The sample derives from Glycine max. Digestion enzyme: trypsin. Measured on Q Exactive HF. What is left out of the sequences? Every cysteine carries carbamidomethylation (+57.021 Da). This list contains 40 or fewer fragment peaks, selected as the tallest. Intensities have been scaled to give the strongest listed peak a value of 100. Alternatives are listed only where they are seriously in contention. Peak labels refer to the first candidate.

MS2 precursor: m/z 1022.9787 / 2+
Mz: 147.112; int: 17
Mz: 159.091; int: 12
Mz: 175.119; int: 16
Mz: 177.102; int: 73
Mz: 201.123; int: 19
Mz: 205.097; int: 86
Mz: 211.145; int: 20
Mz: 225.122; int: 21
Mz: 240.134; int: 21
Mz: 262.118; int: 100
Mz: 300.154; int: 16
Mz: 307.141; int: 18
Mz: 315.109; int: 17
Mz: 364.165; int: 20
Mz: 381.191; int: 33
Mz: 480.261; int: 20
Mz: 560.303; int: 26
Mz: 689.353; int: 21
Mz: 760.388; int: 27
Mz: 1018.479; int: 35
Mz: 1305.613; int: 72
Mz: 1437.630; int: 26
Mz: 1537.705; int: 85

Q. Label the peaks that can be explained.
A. 147.112 y1 +K; 560.303 y5; 689.353 y6 +E; 760.388 y7 +A; 1305.613 y12; 1537.705 y14 +TM; 205.097 b2 +GF; 262.118 b3 +G; 177.102 a2; 201.123 internal VT; 300.154 internal AVE

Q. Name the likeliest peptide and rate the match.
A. GFGFVTMSTVEEAENAVEK
ID confidence: almost certain, 99%

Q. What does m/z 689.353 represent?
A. At m/z 689.353 the ion is y6, which denotes the last 6 residues (ENAVEK), charge 1+.

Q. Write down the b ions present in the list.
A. b2 and b3.